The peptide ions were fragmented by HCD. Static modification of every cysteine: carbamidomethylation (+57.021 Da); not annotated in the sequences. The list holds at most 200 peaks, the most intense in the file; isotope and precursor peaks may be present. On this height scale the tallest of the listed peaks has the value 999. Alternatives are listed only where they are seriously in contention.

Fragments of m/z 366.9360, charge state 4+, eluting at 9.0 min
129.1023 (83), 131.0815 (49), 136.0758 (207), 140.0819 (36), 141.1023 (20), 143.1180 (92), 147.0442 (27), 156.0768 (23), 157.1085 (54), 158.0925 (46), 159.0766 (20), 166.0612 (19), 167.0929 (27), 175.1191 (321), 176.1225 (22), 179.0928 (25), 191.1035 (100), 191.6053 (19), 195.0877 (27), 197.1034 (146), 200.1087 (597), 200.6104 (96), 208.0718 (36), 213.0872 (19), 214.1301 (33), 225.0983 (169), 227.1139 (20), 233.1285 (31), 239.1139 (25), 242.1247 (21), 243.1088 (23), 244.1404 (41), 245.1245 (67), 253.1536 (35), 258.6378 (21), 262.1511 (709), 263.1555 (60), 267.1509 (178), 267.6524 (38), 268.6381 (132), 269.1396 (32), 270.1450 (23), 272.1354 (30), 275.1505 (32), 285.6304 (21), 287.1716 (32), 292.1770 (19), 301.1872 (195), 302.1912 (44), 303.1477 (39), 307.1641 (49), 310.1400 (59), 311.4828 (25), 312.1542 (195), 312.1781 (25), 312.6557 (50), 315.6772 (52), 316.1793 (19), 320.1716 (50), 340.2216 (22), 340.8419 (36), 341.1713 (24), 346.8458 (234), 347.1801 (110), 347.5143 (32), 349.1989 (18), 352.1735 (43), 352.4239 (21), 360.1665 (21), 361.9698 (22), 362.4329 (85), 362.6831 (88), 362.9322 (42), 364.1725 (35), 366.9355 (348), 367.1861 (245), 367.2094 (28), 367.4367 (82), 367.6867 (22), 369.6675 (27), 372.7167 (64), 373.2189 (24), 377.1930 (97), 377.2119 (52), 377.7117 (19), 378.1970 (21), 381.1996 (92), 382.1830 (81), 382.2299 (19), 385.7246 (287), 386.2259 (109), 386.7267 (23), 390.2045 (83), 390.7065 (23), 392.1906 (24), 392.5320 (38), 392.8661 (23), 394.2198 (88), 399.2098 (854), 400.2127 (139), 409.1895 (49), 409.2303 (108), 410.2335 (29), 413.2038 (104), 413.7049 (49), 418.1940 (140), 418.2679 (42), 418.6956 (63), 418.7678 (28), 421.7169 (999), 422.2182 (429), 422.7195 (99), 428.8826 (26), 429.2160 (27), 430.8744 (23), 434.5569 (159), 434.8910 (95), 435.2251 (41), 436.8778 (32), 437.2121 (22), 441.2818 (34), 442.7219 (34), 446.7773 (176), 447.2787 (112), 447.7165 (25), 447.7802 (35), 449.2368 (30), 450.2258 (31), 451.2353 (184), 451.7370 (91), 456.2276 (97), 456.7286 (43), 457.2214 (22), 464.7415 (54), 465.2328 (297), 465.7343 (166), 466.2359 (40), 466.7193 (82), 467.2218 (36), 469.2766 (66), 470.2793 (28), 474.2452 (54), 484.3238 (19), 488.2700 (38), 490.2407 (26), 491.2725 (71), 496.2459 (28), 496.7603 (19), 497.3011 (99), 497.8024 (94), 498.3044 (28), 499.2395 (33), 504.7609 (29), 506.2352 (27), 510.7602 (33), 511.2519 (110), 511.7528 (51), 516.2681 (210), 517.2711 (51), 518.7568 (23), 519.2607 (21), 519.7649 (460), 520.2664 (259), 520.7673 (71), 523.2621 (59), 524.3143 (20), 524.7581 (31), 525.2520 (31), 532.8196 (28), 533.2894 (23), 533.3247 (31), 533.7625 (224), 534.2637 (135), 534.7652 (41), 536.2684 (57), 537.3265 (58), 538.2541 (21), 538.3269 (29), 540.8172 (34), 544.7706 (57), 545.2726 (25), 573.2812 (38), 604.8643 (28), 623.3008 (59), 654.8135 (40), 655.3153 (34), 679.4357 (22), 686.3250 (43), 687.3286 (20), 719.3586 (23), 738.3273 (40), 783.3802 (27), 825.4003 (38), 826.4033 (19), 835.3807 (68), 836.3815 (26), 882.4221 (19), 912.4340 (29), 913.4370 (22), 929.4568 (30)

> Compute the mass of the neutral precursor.
The m/z less the proton mass (1.00728), all multiplied by 4, is 1463.715 Da.

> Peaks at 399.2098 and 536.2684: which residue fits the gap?
Measured gap 137.0586 versus residue mass 137.0589: a match to histidine (H).

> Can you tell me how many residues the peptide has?
The peptide has 12 residues.

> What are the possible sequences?
#1 RYGRPPDSHHSR - 0.99

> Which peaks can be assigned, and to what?
421.72 = b7++ | 399.21 = y3 | 262.15 = y2 | 200.11 = y3++ | 422.22 = b7++ 13C | 366.94 = parent++++ | 175.12 = y1 | 465.23 = b8++ | 367.19 = parent++++ 13C | 533.76 = b9++ | 516.27 = b4-NH3 | 136.08 = Imm-Y | 312.15 = y5++ | 267.15 = b4++ | 225.10 = int(SH) | 465.73 = b8++ 13C | 197.10 = int(SH-CO) | 418.19 = y7++ | 400.21 = y3 13C | 534.26 = b9++ 13C | 268.64 = y4++ | 413.20 = b7-NH3++ | 191.10 = y3-H2O++ | 422.72 = b7++ 13C2 | 377.19 = b3 | 456.23 = b8-H2O++ | 200.61 = y3++ 13C | 381.20 = y3-H2O | 362.68 = parent-NH3++++ | 362.43 = parent-H2O++++ | 466.72 = y8++ | 367.44 = parent++++ 13C2 | 382.18 = y3-NH3 | 835.38 = y7 | 245.12 = y2-NH3 | 418.70 = y7++ 13C | 263.16 = y2 13C | 623.30 = y5 | 310.14 = int(PPD) | 544.77 = y9++ | 536.27 = y4 | 157.11 = y1-H2O | 474.25 = int(YGRP) | 315.68 = b5++ | 517.27 = b4-NH3 13C | 320.17 = b2 | 312.66 = y5++ 13C | 413.70 = b7-NH3++ 13C | 307.16 = b5-NH3++ | 409.19 = y7-H2O++ | 158.09 = y1-NH3 | 456.73 = b8-H2O++ 13C | 362.93 = parent-NH3++++ 13C | 244.14 = y2-H2O | 534.77 = b9++ 13C2 | 466.24 = b8++ 13C2 | 654.81 = y11++ | 738.33 = y6 | 303.15 = b2-NH3 | 573.28 = y10++ | 267.65 = b4++ 13C | 825.40 = b7-NH3 | 467.22 = y8++ 13C | 655.32 = y11++ 13C | 214.13 = int(GR) | 436.88 = y11+++ | 269.14 = y4++ 13C | 524.76 = b9-H2O++ | 525.25 = b9-NH3++ | 929.46 = b8 | 912.43 = b8-NH3 | 369.67 = y6++ | 836.38 = y7 13C | 545.27 = y9++ 13C | 311.48 = y8+++ | 430.87 = b11+++ | 533.29 = b4 | 437.21 = y11+++ 13C | 176.12 = y1 13C | 913.44 = b8-NH3 13C | 367.69 = parent++++ 13C3 | 258.64 = b4-NH3++ | 378.20 = b3 13C | 360.17 = b3-NH3 | 213.09 = int(PD) | 191.61 = y3-H2O++ 13C | 292.18 = a2 | 826.40 = b7-NH3 13C | 316.18 = b5++ 13C | 349.20 = a3

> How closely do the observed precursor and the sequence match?
The mass error is +1.3 ppm, as the calculated m/z is 366.9355.